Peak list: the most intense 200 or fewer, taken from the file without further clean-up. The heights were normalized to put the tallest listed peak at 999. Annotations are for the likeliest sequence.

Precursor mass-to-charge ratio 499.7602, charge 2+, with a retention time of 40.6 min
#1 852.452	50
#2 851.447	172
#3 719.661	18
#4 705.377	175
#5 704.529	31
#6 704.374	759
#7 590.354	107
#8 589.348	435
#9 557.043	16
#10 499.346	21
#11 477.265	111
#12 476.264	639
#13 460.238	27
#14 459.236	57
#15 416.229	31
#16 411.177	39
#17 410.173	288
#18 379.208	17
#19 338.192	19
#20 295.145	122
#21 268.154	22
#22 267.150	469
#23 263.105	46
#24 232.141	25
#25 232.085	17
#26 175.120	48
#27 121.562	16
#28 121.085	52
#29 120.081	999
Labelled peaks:
175.120  y1
232.141  y2
379.208  y3
476.264  y4
589.348  y5
704.374  y6
851.447  y7
295.145  b2
410.173  b3
459.236  y4-NH3
267.150  a2
263.105  FD internal
120.081  Imm-F
121.085  Imm-F 13C
268.154  a2 13C
411.177  b3 13C
460.238  y4-NH3 13C
477.265  y4 13C
590.354  y5 13C
705.377  y6 13C
852.452  y7 13C
Rank 1: FFDLPFGR
Assignment confidence: 99%
Chemical formula: C50H67N11O11 | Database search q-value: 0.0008

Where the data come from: Source organism: Desulfofundulus sp. TPOSR. Protein cleavage by trypsin. Spectra from Orbitrap Exploris 480, fragmentation method HCD.